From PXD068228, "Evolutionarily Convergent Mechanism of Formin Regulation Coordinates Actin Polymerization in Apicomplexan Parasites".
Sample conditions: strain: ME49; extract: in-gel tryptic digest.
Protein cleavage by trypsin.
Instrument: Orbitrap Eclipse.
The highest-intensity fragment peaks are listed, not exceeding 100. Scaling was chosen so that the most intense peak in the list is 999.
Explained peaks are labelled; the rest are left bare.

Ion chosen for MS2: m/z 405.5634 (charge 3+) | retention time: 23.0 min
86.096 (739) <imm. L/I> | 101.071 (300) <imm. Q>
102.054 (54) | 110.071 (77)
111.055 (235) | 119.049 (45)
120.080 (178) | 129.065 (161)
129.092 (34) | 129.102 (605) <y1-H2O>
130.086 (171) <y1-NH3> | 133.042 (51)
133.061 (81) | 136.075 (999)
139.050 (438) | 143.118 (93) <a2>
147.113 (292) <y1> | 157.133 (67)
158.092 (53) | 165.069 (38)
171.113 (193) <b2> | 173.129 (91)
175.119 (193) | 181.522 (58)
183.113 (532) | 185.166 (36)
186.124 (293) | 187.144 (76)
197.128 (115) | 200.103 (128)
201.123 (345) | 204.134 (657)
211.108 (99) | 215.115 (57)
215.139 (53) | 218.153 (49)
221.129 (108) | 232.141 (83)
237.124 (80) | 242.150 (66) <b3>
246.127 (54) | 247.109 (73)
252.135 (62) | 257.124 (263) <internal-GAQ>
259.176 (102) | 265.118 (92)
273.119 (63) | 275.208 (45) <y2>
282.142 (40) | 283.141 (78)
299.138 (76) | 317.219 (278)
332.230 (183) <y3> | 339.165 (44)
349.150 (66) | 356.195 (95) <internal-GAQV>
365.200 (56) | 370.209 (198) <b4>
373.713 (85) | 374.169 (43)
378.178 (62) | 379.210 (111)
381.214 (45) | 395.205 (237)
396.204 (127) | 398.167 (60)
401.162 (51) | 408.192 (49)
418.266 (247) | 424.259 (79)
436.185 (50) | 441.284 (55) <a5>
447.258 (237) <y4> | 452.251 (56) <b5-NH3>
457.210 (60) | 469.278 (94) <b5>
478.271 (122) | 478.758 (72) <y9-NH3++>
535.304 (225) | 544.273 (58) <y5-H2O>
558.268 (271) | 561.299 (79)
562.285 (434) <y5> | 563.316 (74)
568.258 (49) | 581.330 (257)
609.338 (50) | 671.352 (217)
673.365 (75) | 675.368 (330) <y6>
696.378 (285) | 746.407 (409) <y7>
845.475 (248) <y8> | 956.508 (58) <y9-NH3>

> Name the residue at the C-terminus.
Lysine, symbol K.

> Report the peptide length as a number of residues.
12 residues.

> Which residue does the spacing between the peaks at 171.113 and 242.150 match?
The peaks are 71.037 apart, matching alanine (A) with residue mass 71.037.

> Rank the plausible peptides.
* LGAQVALDDGKK, 99%